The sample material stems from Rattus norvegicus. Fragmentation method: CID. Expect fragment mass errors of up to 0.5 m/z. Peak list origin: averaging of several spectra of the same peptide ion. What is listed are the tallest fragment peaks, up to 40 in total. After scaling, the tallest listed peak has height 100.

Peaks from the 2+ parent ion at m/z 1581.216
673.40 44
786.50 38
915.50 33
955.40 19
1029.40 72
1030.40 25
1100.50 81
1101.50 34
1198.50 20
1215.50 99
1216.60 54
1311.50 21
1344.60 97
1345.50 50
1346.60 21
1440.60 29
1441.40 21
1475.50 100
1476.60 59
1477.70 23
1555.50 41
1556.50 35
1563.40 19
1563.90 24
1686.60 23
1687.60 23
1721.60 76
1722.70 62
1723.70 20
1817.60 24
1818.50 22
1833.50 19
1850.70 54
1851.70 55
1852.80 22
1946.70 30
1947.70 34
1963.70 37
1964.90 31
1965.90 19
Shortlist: {"IDQIEDLQDQLEDMMEDANEIQEALGR": "secure"}
PTMs: none
Elemental formula: C129H209N35O53S2
Bond coverage: 13 of 26
Species: Rattus norvegicus
Residues whose order the peaks leave open: I1-Q8, D9-Q10, Q22-R27
Peak assignments: 1475.50 -> y13, 1215.50 -> y11, 1344.60 -> y12, 1100.50 -> y10, 1721.60 -> y15, 1029.40 -> y9, 1722.70 -> y15 13C, 1476.60 -> y13 13C, 1851.70 -> y16 13C, 1850.70 -> y16, 1216.60 -> y11 13C, 1345.50 -> y12 13C, 673.40 -> y6, 1555.50 -> b13, 786.50 -> y7, 1963.70 -> y17, 1556.50 -> b13 13C, 1947.70 -> b16 13C, 1101.50 -> y10 13C, 915.50 -> y8, 1946.70 -> b16, 1440.60 -> b12, 1030.40 -> y9 13C, 1817.60 -> b15, 1686.60 -> b14, 1687.60 -> b14 13C, 1818.50 -> b15 13C, 1441.40 -> b12 13C, 1311.50 -> b11, 1198.50 -> b10, 955.40 -> b8